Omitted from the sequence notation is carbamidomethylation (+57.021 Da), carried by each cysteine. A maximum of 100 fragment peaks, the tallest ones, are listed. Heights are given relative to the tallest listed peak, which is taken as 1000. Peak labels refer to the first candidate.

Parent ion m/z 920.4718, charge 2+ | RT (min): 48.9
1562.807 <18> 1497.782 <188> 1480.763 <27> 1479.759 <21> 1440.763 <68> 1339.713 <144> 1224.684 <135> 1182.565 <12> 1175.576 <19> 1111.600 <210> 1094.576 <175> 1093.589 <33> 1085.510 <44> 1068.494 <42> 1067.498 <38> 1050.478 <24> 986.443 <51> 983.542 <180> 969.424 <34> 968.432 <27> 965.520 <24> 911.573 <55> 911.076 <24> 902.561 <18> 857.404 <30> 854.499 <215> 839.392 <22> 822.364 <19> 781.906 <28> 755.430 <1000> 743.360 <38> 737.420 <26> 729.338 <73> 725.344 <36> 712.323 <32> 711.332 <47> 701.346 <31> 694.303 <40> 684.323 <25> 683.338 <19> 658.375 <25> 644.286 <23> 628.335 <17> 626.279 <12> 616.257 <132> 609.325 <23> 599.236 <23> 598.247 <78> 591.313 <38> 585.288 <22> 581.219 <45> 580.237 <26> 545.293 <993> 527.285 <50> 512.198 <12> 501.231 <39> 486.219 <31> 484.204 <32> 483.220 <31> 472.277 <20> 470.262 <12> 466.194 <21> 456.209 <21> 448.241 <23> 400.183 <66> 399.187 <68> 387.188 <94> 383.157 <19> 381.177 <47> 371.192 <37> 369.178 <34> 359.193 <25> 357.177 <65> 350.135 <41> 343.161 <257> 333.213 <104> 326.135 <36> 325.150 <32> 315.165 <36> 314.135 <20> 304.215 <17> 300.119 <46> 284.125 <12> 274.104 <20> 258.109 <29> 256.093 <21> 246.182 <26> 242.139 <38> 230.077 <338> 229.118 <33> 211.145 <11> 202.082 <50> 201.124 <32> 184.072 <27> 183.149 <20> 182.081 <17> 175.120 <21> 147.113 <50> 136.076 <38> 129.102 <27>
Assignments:
| m/z | ion |
|---|---|
| 147.113 | y1+ +K |
| 246.182 | y2+ +V |
| 333.213 | y3+ +S |
| 448.241 | y4+ +D |
| 545.293 | y5+ +P |
| 658.375 | y6+ +I |
| 755.430 | y7+ +P |
| 854.499 | y8+ +V |
| 983.542 | y9+ +E |
| 1111.600 | y10+ +Q |
| 1224.684 | y11+ +I |
| 1339.713 | y12+ +D |
| 1440.763 | y13+ +T |
| 1497.782 | y14+ +G |
| 230.077 | b2+ +ND |
| 343.161 | b3+ +L |
| 400.183 | b4+ +G |
| 501.231 | b5+ +T |
| 616.257 | b6+ +D |
| 729.338 | b7+ +I |
| 857.404 | b8+ +Q |
| 986.443 | b9+ +E |
| 1085.510 | b10+ +V |
| 1182.565 | b11+ +P |
| 129.102 | y1-H2O+ |
| 527.285 | y5-H2O+ |
| 737.420 | y7-H2O+ |
| 1093.589 | y10-H2O+ |
| 1094.576 | y10-NH3+ |
| 1479.759 | y14-H2O+ |
| 1480.763 | y14-NH3+ |
| 325.150 | b3-H2O+ |
| 326.135 | b3-NH3+ |
| 383.157 | b4-NH3+ |
| 483.220 | b5-H2O+ |
| 484.204 | b5-NH3+ |
| 598.247 | b6-H2O+ |
| 599.236 | b6-NH3+ |
| 711.332 | b7-H2O+ |
| 839.392 | b8-H2O+ |
| 968.432 | b9-H2O+ |
| 969.424 | b9-NH3+ |
| 1067.498 | b10-H2O+ |
| 1068.494 | b10-NH3+ |
| 202.082 | a2+ |
| 315.165 | a3+ |
| 701.346 | a7+ |
| 183.149 | PI-CO internal |
| 201.124 | DL-CO internal |
| 211.145 | PI internal |
| 229.118 | DL internal |
| 256.093 | GTD-H2O internal |
| 258.109 | QE internal |
| 274.104 | GTD internal |
| 300.119 | PDS internal |
| 357.177 | DIQ internal |
| 371.192 | IQE internal |
| 387.188 | DLGT internal |
| 399.187 | PDSV internal |
| 470.262 | IQEV internal |
| 486.219 | DIQE internal |
| 609.325 | PIPDSV internal |
Plausible peptides: {"NDLGTDIQEVPIPDSVK": "99%"}
Modifications: none | Formula: C79H130N20O30 | Precursor mass error: +1.6 ppm | Backbone bonds with an ion: 15 of 16 | From protein: Elongation factor G 2 (fusB, P74228) | Protein positions: 188-204 | Taxon: Synechocystis sp. | Observed mass: 1838.929 Da

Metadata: The sample was sourced from Synechocystis sp. PCC 6803 substr. GT-I. Conditions of this sample: strain: PCC 6803 substrain GT-I; material: cells; medium: BG-11; setting: turbidostat photobioreactor, artificial day-night light regime, 7% CO2. Peptides were produced with trypsin as the protease. Data were collected with HCD fragmentation on Q Exactive HF.